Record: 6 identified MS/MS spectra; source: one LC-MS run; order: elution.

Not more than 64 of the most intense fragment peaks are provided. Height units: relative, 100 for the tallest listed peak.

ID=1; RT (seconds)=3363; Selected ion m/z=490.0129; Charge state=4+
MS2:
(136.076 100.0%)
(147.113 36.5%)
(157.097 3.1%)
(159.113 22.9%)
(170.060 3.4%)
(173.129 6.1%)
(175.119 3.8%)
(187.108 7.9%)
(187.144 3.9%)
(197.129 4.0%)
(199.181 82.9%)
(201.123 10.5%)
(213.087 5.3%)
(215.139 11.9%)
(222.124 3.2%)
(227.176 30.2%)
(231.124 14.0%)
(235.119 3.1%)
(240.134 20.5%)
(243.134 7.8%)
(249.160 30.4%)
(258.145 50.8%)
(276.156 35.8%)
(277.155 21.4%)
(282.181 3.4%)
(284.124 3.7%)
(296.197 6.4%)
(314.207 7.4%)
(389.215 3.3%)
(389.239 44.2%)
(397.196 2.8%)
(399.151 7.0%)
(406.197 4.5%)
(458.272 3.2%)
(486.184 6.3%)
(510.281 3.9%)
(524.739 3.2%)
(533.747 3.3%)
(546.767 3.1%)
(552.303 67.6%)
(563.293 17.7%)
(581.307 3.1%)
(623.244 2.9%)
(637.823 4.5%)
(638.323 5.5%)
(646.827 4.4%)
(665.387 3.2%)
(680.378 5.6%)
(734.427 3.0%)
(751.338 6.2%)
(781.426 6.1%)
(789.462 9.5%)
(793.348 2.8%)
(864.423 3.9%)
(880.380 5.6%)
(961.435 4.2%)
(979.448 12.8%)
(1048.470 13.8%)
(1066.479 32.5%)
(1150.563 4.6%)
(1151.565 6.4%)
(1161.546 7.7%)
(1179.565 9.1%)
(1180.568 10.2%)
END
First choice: IISVEKHPDADSLYLEK [99%]
Modifications: none
Chemical formula: C88H141N21O29
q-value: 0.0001
Protein's organism: Dicentrarchus labrax
Precursor neutral mass: 1956.022 Da
Assigned peaks:
- y1, 147.11
- y2, 276.16
- y3, 389.24
- y4, 552.30
- y5, 665.39
- y10, 1150.56
- b2, 227.18
- b3, 314.21
- b9 2+, 510.28
- b12 2+, 646.83
- y2-H2O, 258.15
- b3-H2O, 296.20
- b7-H2O, 789.46
- b12-H2O 2+, 637.82
- a2, 199.18
- internal-SV-CO, 159.11
- internal-IS-CO, 173.13
- internal-SV, 187.11
- internal-IS, 201.12
- internal-PD, 213.09
- internal-LE-CO, 215.14
- internal-HP, 235.12
- internal-LE, 243.13
- internal-LY-CO, 249.16
- internal-LY, 277.16
- internal-PDA, 284.12
- internal-PDAD, 399.15
- internal-YLE, 406.20
- internal-PDADS, 486.18
- Imm-Y, 136.08
- b12-H2O 2+ M+1, 638.32
- y10 M+1, 1151.57

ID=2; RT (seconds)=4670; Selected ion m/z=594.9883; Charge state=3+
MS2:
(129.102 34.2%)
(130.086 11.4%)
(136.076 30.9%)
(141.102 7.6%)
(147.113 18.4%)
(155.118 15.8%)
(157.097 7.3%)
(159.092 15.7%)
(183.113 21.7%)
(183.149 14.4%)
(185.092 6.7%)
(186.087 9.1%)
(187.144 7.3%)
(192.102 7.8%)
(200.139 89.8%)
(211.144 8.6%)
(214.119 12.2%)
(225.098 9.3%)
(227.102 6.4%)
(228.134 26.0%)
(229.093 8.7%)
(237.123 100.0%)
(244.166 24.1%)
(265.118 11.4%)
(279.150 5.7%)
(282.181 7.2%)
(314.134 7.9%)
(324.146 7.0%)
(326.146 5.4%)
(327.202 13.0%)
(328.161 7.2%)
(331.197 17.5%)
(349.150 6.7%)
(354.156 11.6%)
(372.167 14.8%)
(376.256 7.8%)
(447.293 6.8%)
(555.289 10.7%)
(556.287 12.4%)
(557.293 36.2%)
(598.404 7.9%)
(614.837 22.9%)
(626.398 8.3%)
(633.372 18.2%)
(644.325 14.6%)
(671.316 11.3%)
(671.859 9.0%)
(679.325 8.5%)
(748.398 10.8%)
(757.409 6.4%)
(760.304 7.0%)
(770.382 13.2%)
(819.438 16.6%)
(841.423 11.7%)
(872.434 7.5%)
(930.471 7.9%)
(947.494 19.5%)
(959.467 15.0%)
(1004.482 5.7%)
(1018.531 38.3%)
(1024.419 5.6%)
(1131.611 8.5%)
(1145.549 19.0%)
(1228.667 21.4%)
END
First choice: NLVNNPLAQADWATKK [99%]
Modifications: none
Chemical formula: C79H127N23O24
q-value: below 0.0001
Protein's organism: Dicentrarchus labrax
Precursor neutral mass: 1781.943 Da
Assigned peaks:
- y1, 147.11
- y3, 376.26
- y4, 447.29
- y5, 633.37
- y6, 748.40
- y7, 819.44
- y8, 947.49
- y9, 1018.53
- y10, 1131.61
- y11, 1228.67
- y11 2+, 614.84
- y12 2+, 671.86
- b2, 228.13
- b3, 327.20
- b5, 555.29
- y1-H2O, 129.10
- y1-NH3, 130.09
- y8-NH3, 930.47
- a2, 200.14
- internal-PLA, 282.18
- internal-NNP, 326.15
- internal-VNN, 328.16
- Imm-W, 159.09

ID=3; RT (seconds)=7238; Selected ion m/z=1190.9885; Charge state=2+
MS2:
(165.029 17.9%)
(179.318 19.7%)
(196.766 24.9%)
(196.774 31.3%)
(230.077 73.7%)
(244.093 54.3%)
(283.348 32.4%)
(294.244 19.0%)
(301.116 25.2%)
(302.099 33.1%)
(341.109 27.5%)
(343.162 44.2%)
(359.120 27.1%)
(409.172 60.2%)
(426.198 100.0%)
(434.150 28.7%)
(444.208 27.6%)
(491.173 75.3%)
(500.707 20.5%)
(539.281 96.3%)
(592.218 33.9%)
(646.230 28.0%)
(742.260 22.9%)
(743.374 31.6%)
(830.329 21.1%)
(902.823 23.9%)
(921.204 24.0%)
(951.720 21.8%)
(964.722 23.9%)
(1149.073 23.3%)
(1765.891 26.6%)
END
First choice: DNLTLWTSENQGDEGETGDGEN [90%]
Modifications: none
Chemical formula: C95H141N27O45
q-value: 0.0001
Protein's organism: Dicentrarchus labrax
Precursor neutral mass: 2379.962 Da
Assigned peaks:
- y4, 434.15
- y5, 491.17
- y6, 592.22
- b2, 230.08
- b3, 343.16
- b4, 444.21
- b6, 743.37
- y2-H2O, 244.09
- y3-H2O, 301.12
- y3-NH3, 302.10
- b4-H2O, 426.20
- b5-H2O, 539.28
- internal-GDEG, 359.12

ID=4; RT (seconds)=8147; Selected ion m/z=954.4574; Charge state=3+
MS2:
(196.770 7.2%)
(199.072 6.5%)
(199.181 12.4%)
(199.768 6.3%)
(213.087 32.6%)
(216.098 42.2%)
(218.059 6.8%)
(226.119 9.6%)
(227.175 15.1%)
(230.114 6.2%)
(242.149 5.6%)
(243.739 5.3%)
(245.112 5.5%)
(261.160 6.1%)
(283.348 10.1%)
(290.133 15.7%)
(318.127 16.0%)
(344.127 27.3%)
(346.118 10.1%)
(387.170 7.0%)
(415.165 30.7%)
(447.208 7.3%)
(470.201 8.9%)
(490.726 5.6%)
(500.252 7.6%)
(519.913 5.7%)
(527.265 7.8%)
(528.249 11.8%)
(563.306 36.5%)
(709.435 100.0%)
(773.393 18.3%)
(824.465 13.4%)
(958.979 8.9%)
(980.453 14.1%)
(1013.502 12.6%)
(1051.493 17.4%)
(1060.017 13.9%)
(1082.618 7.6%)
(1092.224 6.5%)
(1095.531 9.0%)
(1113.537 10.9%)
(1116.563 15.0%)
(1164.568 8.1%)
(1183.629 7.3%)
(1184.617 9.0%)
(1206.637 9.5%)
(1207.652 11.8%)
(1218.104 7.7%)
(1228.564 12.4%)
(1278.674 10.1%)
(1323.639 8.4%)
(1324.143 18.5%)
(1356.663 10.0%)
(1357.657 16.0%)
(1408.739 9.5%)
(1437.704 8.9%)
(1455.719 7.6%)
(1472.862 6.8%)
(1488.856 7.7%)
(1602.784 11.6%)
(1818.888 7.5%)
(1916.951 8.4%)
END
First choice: SQPDMAIMAVNTFVKDC[Carbamidomethyl]EDPNPLIR [90%]
Modifications: carbamidomethylation on C17
Chemical formula: C122H197N33O40S3
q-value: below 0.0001
Protein's organism: Dicentrarchus labrax
Precursor neutral mass: 2860.350 Da
Assigned peaks:
- y6, 709.44
- y7, 824.47
- y9, 1113.54
- y10, 1228.56
- y11, 1356.66
- y12, 1455.72
- y13, 1602.78
- y16, 1916.95
- y16 2+, 958.98
- y18 2+, 1060.02
- y19 2+, 1116.56
- y23 2+, 1323.64
- b2, 216.10
- y9-H2O, 1095.53
- y12-H2O, 1437.70
- b2-NH3, 199.07
- internal-PDM, 344.13
- internal-PDMA, 415.17
- internal-MAIM, 447.21
- internal-PDMAI, 528.25
- y23 2+ M+1, 1324.14
- y11 M+1, 1357.66

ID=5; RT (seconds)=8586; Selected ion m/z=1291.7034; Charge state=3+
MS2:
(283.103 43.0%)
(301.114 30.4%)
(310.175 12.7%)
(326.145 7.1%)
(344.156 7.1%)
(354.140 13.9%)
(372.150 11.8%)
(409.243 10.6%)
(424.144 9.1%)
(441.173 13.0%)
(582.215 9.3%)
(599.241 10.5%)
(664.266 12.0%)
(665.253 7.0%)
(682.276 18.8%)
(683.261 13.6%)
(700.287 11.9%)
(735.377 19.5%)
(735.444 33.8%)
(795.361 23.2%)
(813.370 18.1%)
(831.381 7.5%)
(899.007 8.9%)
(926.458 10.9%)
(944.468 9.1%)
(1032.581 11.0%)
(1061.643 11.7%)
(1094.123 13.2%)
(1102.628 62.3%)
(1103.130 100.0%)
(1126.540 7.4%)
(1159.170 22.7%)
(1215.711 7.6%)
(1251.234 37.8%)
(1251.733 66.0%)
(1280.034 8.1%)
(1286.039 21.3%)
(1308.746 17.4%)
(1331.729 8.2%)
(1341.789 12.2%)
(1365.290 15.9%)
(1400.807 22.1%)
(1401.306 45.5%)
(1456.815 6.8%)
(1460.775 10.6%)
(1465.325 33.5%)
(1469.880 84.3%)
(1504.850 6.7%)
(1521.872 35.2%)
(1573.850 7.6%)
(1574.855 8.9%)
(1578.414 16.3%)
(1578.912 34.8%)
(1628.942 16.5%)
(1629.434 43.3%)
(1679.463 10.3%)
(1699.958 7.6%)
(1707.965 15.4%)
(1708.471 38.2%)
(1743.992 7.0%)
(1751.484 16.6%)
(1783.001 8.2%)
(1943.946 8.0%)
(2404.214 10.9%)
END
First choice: EGNASGTTLLEALDAILPPARPTDKPLRLPLQDVYK [99%]
Modifications: none
Chemical formula: C173H286N46O54
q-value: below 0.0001
Precursor neutral mass: 3872.088 Da
Assigned peaks:
- y2, 310.18
- y3, 409.24
- y11, 1341.79
- y12, 1469.88
- y12 2+, 735.44
- y15, 1783.00
- y19 2+, 1102.63
- y20 2+, 1159.17
- y21 2+, 1215.71
- y22 2+, 1251.23
- y23 2+, 1308.75
- y24 2+, 1365.29
- y25 2+, 1400.81
- y26 2+, 1465.33
- y27 2+, 1521.87
- y28 2+, 1578.41
- y29 2+, 1628.94
- y30 2+, 1679.46
- y31 2+, 1707.97
- y32 2+, 1751.48
- b3, 301.11
- b4, 372.15
- b9, 831.38
- b10, 944.47
- b24, 2404.21
- y19-NH3 2+, 1094.12
- y26-NH3 2+, 1456.82
- b3-H2O, 283.10
- b4-H2O, 354.14
- b5-H2O, 441.17
- b7-H2O, 599.24
- b8-H2O, 700.29
- b9-H2O, 813.37
- b10-H2O, 926.46
- b12-H2O, 1126.54
- a4, 344.16
- p-NH3 3+, 1286.04
- y19 2+ M+1, 1103.13
- y22 2+ M+1, 1251.73
- y25 2+ M+1, 1401.31
- y28 2+ M+1, 1578.91
- y29 2+ M+1, 1629.43
- y31 2+ M+1, 1708.47

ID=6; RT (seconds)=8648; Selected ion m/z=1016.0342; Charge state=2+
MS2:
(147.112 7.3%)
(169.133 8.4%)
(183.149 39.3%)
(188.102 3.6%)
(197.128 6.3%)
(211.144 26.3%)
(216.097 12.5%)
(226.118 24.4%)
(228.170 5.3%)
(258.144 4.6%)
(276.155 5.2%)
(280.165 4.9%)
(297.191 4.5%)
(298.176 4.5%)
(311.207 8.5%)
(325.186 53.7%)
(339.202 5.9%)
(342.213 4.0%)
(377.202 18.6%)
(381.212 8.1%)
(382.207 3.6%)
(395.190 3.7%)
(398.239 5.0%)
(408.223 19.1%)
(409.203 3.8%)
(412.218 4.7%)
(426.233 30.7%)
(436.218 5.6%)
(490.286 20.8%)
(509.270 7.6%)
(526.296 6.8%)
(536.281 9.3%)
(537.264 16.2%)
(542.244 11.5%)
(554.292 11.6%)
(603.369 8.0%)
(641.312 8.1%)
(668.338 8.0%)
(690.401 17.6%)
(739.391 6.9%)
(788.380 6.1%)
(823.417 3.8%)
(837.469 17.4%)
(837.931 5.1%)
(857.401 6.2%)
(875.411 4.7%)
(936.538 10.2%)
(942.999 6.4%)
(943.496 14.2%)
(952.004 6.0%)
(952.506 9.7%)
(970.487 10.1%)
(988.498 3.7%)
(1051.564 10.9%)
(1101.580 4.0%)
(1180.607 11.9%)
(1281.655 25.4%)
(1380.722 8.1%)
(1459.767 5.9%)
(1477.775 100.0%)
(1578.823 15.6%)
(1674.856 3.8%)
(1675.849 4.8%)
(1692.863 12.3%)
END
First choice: GAPLNTPVTEDVFSILTEK [99%]
Modifications: none
Chemical formula: C91H147N21O31
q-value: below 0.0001
Protein's organism: Dicentrarchus labrax
Precursor neutral mass: 2030.054 Da
Assigned peaks:
- y1, 147.11
- y2, 276.16
- y3, 377.20
- y4, 490.29
- y5, 603.37
- y6, 690.40
- y7, 837.47
- y8, 936.54
- y9, 1051.56
- y10, 1180.61
- y11, 1281.66
- y12, 1380.72
- y13, 1477.78
- y13 2+, 739.39
- y14, 1578.82
- y15, 1692.86
- y17 2+, 952.00
- b3, 226.12
- b4, 339.20
- b6, 554.29
- y2-H2O, 258.14
- y13-H2O, 1459.77
- y15-H2O, 1674.86
- y15-NH3, 1675.85
- y15-H2O 2+, 837.93
- y17-H2O 2+, 943.00
- y17-NH3 2+, 943.50
- b5-NH3, 436.22
- b6-H2O, 536.28
- b6-NH3, 537.26
- a4, 311.21
- a6, 526.30
- internal-PV-CO, 169.13
- internal-PL-CO, 183.15
- internal-NT-CO, 188.10
- internal-PV, 197.13
- internal-PL, 211.14
- internal-NT, 216.10
- internal-TPV-H2O, 280.17
- internal-TPV, 298.18
- internal-PLN, 325.19
- internal-NTPV, 412.22
- internal-PLNT, 426.23
- internal-PVTED, 542.24
- internal-PVTEDV, 641.31
- y17 2+ M+1, 952.51

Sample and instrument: This sample is of Dicentrarchus labrax origin. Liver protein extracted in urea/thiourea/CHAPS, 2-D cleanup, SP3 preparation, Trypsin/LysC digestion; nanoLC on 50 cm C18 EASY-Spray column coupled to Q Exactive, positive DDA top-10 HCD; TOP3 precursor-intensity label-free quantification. Sample conditions: material: liver; time: 85 days of feeding. enzyme=trypsin. Acquired on Q Exactive.